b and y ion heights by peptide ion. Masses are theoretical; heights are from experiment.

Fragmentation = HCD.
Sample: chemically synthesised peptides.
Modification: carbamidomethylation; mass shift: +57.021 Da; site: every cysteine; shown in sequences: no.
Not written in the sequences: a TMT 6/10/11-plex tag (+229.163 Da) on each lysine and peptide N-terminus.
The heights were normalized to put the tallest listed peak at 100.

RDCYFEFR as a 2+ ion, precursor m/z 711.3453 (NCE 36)
175.119 ... 84 (y1)
322.187 ... 100 (y2)
386.271 ... 23 (b1)
412.700 ... 3 (b4++)
451.230 ... 6 (y3)
486.234 ... 10 (b5++)
501.298 ... 23 (b2)
550.755 ... 30 (b6++)
598.298 ... 4 (y4)
624.289 ... 18 (b7++)
761.362 ... 5 (y5)
824.392 ... 5 (b4)
921.392 ... 42 (y6)
971.461 ... 11 (b5)
1036.419 ... 31 (y7)
1100.503 ... 59 (b6)

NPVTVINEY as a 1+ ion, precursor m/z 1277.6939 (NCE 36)
344.213 ... 100 (b1)
441.266 ... 37 (b2)
540.334 ... 52 (b3)
641.382 ... 100 (b4)
740.450 ... 35 (b5)
853.534 ... 12 (b6)
967.577 ... 6 (b7)
1096.620 ... 2 (b8)

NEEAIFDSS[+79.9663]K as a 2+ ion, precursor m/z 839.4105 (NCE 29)
344.213 ... 32 (b1)
376.276 ... 66 (y1)
473.256 ... 39 (b2)
602.298 ... 59 (b3)
630.306 ... 17 (y3)
673.335 ... 63 (b4)
786.419 ... 64 (b5)
892.401 ... 8 (y5)
933.488 ... 25 (b6)
1048.515 ... 100 (b7)
1076.523 ... 5 (y7)
1135.547 ... 6 (b8)
1205.565 ... 10 (y8)

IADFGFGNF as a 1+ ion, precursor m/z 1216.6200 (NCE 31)
280.129 ... 1 (y2)
337.151 ... 1 (y3)
343.254 ... 28 (b1)
414.291 ... 22 (b2)
484.219 ... 1 (y4)
529.318 ... 100 (b3)
676.387 ... 26 (b4)
688.309 ... 1 (y6)
733.408 ... 40 (b5)
874.373 ... 1 (y8)
880.477 ... 27 (b6)
937.498 ... 20 (b7)
1051.541 ... 24 (b8)

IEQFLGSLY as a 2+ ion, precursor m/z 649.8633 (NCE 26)
182.081 ... 14 (y1)
295.165 ... 29 (y2)
382.197 ... 2 (y3)
439.219 ... 3 (y4)
600.355 ... 17 (b3)
747.424 ... 74 (b4)
860.508 ... 42 (b5)
917.529 ... 32 (b6)
1004.561 ... 100 (b7)
1117.646 ... 10 (b8)

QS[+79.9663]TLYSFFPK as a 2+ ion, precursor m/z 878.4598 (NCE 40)
358.229 ... 25 (b1)
376.276 ... 19 (y1)
473.328 ... 100 (y2)
525.227 ... 1 (b2)
620.397 ... 15 (y3)
739.359 ... 2 (b4)
767.465 ... 6 (y4)
854.497 ... 9 (y5)
902.422 ... 1 (b5)
1017.561 ... 5 (y6)
1130.645 ... 2 (y7)
1231.692 ... 2 (y8)

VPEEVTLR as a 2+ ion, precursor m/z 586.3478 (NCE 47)
175.119 ... 100 (y1)
288.203 ... 11 (y2)
329.239 ... 78 (b1)
389.251 ... 8 (y3)
426.291 ... 1 (b2)
488.319 ... 17 (y4)
555.334 ... 19 (b3)
617.362 ... 13 (y5)
684.377 ... 35 (b4)
746.404 ... 5 (y6)
783.445 ... 8 (b5)
843.457 ... 28 (y7)
884.493 ... 2 (b6)
997.577 ... 1 (b7)

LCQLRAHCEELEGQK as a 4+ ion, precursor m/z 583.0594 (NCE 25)
252.671 ... 6 (y2++)
281.182 ... 9 (y3++)
345.703 ... 6 (y4++)
376.276 ... 51 (y1)
402.245 ... 5 (y5++)
423.557 ... 3 (b8+++)
466.571 ... 15 (b9+++)
504.334 ... 19 (y2)
509.585 ... 96 (b10+++)
531.287 ... 3 (y7++)
547.280 ... 67 (b11+++)
554.816 ... 13 (b7++)
561.356 ... 94 (y3)
590.294 ... 100 (b12+++)
609.301 ... 29 (b13+++)
634.831 ... 4 (b8++)
651.987 ... 13 (b14+++)
690.398 ... 46 (y4)
699.353 ... 13 (b9++)
763.874 ... 67 (b10++)
803.482 ... 9 (y5)
820.416 ... 48 (b11++)
884.937 ... 36 (b12++)
913.448 ... 11 (b13++)
913.973 ... 11 (y13++)
932.525 ... 2 (y6)

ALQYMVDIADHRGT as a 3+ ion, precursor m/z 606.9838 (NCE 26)
235.627 ... 14 (y4++)
293.141 ... 5 (y5++)
301.207 ... 2 (b1)
328.659 ... 15 (y6++)
333.188 ... 8 (y3)
385.201 ... 40 (y7++)
414.291 ... 5 (b2)
442.715 ... 28 (y8++)
470.247 ... 43 (y4)
492.249 ... 25 (y9++)
542.350 ... 56 (b3)
557.769 ... 11 (y10++)
585.274 ... 42 (y5)
639.301 ... 5 (y11++)
656.311 ... 80 (y6)
705.413 ... 100 (b4)
743.882 ... 4 (b11++)
769.395 ... 22 (y7)
836.454 ... 51 (b5)
884.422 ... 55 (y8)
935.522 ... 10 (b6)
983.490 ... 25 (y9)
1050.549 ... 38 (b7)
1114.531 ... 4 (y10)
1163.633 ... 2 (b8)
1277.594 ... 1 (y11)
1349.697 ... 3 (b10)

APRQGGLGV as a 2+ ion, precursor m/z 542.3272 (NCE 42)
118.086 ... 22 (y1)
175.108 ... 64 (y2)
288.192 ... 6 (y3)
301.207 ... 100 (b1)
341.714 ... 9 (b4++)
370.224 ... 6 (b5++)
398.735 ... 25 (b6++)
455.277 ... 13 (b7++)
483.788 ... 21 (b8++)
530.293 ... 6 (y6)
554.361 ... 16 (b3)
686.394 ... 4 (y7)
739.441 ... 2 (b5)
783.447 ... 72 (y8)
796.463 ... 7 (b6)
966.568 ... 2 (b8)